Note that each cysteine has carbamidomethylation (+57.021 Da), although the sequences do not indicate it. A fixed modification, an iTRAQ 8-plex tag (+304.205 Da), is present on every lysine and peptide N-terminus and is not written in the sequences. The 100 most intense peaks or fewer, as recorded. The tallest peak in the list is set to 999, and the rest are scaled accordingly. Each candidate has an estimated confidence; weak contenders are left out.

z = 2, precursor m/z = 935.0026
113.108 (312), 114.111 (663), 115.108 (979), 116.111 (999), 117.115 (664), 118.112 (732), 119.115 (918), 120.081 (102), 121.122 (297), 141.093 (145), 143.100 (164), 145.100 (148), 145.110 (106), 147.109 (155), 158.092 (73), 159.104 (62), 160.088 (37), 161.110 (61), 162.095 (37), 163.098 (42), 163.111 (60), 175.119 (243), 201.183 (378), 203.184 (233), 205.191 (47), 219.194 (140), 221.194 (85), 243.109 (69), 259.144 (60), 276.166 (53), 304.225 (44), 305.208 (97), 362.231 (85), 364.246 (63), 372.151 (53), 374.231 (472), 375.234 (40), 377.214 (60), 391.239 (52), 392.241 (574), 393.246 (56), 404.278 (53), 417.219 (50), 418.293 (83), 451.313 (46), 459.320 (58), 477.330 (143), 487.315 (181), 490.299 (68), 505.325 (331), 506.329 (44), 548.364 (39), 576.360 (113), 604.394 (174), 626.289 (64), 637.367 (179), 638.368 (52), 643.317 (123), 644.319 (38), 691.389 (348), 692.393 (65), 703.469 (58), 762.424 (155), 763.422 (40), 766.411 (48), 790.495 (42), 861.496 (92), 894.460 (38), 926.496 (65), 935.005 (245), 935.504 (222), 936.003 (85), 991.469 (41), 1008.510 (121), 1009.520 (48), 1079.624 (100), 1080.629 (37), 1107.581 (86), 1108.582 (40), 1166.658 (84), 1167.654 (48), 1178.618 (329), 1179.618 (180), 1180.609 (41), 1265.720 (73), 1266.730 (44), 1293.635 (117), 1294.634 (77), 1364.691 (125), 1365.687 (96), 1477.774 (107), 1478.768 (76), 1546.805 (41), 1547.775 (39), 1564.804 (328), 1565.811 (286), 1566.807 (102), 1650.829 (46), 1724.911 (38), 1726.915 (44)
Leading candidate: SLADAVNQEFLTTR
How sure: firm
Modified residues: only the fixed ones
Chemical formula: C74[13C]7H133N22[15N]O27
Error: -2.1 ppm
Bond coverage: 13 of 13
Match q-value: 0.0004
Order taken from the database: none
Assignments:
mz,ion
175.119,y1
276.166,y2
377.214,y3
490.299,y4
637.367,y5
766.411,y6
894.460,y7
1008.510,y8
1107.581,y9
1178.618,y10
1293.635,y11
1364.691,y12
1477.774,y13
392.241,b1
505.325,b2
576.360,b3
691.389,b4
762.424,b5
861.496,b6
158.092,y1-NH3
259.144,y2-NH3
991.469,y8-NH3
487.315,b2-H2O
364.246,a1
477.330,a2
548.364,a3
926.496,precursor-NH3²⁺
935.005,precursor²⁺
243.109,NQ internal
372.151,NQE internal
113.108,tag reporter
114.111,tag reporter
115.108,tag reporter
116.111,tag reporter
117.115,tag reporter
118.112,tag reporter
119.115,tag reporter
121.122,tag reporter
393.246,b1 13C
506.329,b2 13C
638.368,y5 13C
692.393,b4 13C
763.422,b5 13C
935.504,precursor²⁺ 13C
936.003,precursor²⁺ 13C2
1009.520,y8 13C
1108.582,y9 13C
1179.618,y10 13C
1294.634,y11 13C
1365.687,y12 13C
1478.768,y13 13C

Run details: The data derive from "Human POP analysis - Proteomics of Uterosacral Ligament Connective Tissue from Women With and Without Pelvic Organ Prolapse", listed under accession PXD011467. Sample organism: Homo sapiens. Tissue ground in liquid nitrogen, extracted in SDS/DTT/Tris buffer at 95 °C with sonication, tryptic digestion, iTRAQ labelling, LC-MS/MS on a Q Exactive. Recorded for this sample: material: uterosacral ligament connective tissue. Proteolytic enzyme: trypsin. The experiment used Q Exactive as its mass spectrometer.